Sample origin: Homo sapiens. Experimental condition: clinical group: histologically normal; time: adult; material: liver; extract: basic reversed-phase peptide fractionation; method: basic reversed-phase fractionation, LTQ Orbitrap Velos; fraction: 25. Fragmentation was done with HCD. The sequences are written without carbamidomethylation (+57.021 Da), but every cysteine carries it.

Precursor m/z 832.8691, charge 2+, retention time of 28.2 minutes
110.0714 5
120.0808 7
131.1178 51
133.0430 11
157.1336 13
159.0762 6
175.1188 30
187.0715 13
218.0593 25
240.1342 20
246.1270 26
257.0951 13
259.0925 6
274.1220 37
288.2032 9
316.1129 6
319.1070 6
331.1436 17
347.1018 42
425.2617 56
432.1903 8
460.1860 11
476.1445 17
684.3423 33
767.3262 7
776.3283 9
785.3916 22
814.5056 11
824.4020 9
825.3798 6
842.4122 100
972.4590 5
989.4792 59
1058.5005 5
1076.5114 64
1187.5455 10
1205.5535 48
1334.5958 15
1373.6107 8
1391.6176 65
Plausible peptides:
#1 LCGEESFGTGSDHLR (confidence 50%)
#2 LCGEESFGTGSDHIR (confidence 50%)
Mass alone cannot separate the I and L versions.
Fragment assignments (top candidate): 110.07 = imm(H) | 120.08 = imm(F) | 133.04 = imm(C(cam)) | 159.08 = internal GT | 175.12 = y1 | 187.07 = internal GE | 218.06 = internal CG | 246.13 = a2 | 259.09 = internal EE | 274.12 = b2 | 288.20 = y2 | 316.11 = internal GEE | 331.14 = b3 | 347.10 = internal CGE | 425.26 = y3 | 432.19 = a4 | 460.19 = b4 | 476.14 = internal CGEE | 684.34 = y6 | 767.33 = y14-H2O^2 | 776.33 = y14^2 | 785.39 = y7 | 824.40 = y8-H2O | 825.38 = y8-NH3 | 842.41 = y8 | 972.46 = y9-NH3 | 989.48 = y9 | 1058.50 = y10-H2O | 1076.51 = y10 | 1187.55 = y11-H2O | 1205.55 = y11 | 1334.60 = y12 | 1373.61 = y13-H2O | 1391.62 = y13